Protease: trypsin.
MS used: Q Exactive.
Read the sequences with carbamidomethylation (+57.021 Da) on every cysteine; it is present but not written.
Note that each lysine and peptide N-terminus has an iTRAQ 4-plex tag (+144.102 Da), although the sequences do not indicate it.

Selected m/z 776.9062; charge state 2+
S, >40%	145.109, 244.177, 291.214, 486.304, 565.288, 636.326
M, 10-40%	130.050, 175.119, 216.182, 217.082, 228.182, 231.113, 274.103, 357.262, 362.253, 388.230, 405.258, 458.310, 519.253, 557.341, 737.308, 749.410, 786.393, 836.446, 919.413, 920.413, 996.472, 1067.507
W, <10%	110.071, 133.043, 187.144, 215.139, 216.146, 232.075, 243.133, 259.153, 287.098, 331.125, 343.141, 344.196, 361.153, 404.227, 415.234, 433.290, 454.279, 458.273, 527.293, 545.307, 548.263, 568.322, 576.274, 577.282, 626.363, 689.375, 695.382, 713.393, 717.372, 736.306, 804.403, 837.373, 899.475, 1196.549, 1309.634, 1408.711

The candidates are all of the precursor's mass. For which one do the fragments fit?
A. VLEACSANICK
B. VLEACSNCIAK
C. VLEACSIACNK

Answer: C

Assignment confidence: 99%
Ion assignments: imm C(cam) = 133.043, tag ion = 145.109, int LE-CO = 215.139, a1 = 216.182, int AC = 232.075, int LE = 243.133, b1 = 244.177, y1 = 291.214, int CSI-H2O = 343.141, b2 = 357.262, int CSI = 361.153, y2-NH3 = 388.230, y2 = 405.258, a3 = 458.310, b3 = 486.304, y3-NH3 = 548.263, b4 = 557.341, y3 = 565.288, y4 = 636.326, a5 = 689.375, b5 = 717.372, y5 = 749.410, b6-H2O = 786.393, b6 = 804.403, y6 = 836.446, b7-H2O = 899.475, y7 = 996.472, y8 = 1067.507, y9 = 1196.549, y10 = 1309.634